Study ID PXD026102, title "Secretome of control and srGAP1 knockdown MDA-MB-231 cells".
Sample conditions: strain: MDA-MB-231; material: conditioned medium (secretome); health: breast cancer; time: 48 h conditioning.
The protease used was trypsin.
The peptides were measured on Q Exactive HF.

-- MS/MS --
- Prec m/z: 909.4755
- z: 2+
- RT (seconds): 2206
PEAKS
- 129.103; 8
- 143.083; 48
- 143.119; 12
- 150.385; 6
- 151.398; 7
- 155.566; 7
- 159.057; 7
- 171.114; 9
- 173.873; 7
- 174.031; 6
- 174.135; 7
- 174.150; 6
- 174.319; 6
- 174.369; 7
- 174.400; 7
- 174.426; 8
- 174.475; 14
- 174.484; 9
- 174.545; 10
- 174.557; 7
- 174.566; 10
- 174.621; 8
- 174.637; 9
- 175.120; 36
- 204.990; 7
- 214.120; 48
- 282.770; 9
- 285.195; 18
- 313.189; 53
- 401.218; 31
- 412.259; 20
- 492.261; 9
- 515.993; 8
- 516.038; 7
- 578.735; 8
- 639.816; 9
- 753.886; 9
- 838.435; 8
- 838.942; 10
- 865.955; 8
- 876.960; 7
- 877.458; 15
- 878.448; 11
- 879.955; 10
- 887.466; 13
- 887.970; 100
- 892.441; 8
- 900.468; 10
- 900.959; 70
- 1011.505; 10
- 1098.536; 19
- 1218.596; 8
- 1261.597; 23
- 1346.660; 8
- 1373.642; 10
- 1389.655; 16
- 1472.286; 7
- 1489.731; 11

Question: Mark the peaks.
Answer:
143.083,b1
143.119,internal-AV-CO
171.114,internal-AV
175.120,y1
214.120,b2
285.195,a3
313.189,b3
401.218,y3
412.259,b4
639.816,y11 2+
838.435,y15 2+
838.942,y15 2+ M+1
900.468,precursor-H2O 2+
900.959,precursor-NH3 2+
1011.505,y9-NH3
1098.536,y10-NH3
1261.597,y11-NH3
1389.655,y12-NH3

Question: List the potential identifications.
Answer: [Carbamyl]-VAVVQYSGTGQQRPER (prob. 0.90)

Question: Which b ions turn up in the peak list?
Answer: b1, b2, b3 and b4.